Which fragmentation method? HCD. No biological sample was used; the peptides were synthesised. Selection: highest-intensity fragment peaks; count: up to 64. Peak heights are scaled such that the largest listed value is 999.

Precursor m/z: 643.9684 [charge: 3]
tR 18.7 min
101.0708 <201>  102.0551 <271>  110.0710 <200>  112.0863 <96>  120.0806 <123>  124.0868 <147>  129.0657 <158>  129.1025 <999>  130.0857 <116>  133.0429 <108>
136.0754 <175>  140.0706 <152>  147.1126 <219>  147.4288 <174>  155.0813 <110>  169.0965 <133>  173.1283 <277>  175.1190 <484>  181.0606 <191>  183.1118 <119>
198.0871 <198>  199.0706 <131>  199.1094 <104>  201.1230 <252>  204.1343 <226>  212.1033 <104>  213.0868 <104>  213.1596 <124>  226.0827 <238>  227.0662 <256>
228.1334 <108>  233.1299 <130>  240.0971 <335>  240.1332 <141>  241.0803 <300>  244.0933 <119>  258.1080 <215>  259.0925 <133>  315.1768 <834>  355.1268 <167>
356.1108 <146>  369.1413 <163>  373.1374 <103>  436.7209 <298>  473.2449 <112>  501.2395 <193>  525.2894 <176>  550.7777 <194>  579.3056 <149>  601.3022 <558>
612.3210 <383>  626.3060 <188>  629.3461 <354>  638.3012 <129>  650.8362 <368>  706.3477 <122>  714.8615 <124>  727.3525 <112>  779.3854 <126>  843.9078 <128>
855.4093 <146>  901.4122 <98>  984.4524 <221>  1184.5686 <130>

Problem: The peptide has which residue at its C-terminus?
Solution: Arginine, i.e. R.

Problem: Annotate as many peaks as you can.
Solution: 175.1190 -> y1, 629.3461 -> y5, 315.1768 -> y5^2+, 436.7209 -> y7^2+, 501.2395 -> y8^2+, 550.7777 -> y9^2+, 601.3022 -> y10^2+, 650.8362 -> y11^2+, 714.8615 -> y12^2+, 779.3854 -> y13^2+, 843.9078 -> y14^2+, 901.4122 -> y15^2+, 244.0933 -> b2, 373.1374 -> b3, 525.2894 -> y4-NH3, 612.3210 -> y5-NH3, 727.3525 -> y6-NH3, 855.4093 -> y7-NH3, 984.4524 -> y8-NH3, 1184.5686 -> y10-NH3, 706.3477 -> y12-NH3^2+, 226.0827 -> b2-H2O, 227.0662 -> b2-NH3, 355.1268 -> b3-H2O, 356.1108 -> b3-NH3, 101.0708 -> a1, 638.3012 -> precursor-NH3^3+, 173.1283 -> internal VT-CO, 183.1118 -> internal VT-H2O, 201.1230 -> internal VT, 228.1334 -> internal QV, 240.0971 -> internal EQ-H2O, 241.0803 -> internal EE-H2O, 258.1080 -> internal EQ, 259.0925 -> internal EE, 102.0551 -> imm. E, 112.0863 -> imm. R-NH3

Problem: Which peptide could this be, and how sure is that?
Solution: QDEEQVTVEQDSPRNR
Est. probability: 99%
Other possibilities: none